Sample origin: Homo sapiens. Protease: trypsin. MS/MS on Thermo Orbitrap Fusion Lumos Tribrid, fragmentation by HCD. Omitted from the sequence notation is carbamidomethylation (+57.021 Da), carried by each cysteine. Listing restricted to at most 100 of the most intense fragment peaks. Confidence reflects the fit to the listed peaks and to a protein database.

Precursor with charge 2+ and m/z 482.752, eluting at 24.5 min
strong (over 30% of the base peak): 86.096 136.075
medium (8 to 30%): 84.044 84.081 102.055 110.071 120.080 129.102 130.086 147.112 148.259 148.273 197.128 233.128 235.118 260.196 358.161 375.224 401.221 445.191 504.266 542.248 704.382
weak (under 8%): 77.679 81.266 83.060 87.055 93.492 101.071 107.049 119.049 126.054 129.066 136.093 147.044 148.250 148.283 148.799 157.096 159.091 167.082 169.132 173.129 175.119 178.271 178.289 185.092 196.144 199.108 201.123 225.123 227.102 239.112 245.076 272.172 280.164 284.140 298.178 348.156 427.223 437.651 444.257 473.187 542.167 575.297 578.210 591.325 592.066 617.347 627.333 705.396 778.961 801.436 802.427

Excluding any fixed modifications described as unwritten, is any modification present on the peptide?
No, nothing to report.

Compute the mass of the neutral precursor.
With 1.00728 as the proton mass, (m/z − 1.00728) × 2 = 963.489 Da.

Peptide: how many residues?
The peptide has 8 residues.

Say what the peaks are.
imm(Y) 136.075 | imm(L/I) 86.096 | y2 260.196 | y1-H2O 129.102 | y1 147.112 | y6 704.382 | imm(E-H2O) 84.044 | imm(E) 102.055 | y1-NH3 130.086 | int. PSLED 542.248 | imm(K-NH3) 84.081 | y7^2 401.221 | a2 233.128 | int. SLED 445.191 | y3 375.224 | y4 504.266 | int. LED 358.161 | int. SL-CO 173.129 | int. PS 185.092 | int. SL 201.123 | y5 617.347 | int. PSL-H2O 280.164 | y7 801.436 | int. PS-CO 157.096 | int. PSL 298.178 | b3 348.156 | int. ED 245.076 | int. PS-H2O 167.082

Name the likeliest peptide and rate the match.
1) YPSLEDLK	very strong, 99%

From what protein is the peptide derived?
Syntenin-1 (SDCBP, O00560), residues 4 to 11 (shared; other genes: 1).

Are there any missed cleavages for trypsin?
There are none.

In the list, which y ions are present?
y1, y2, y3, y4, y5, y6 and y7.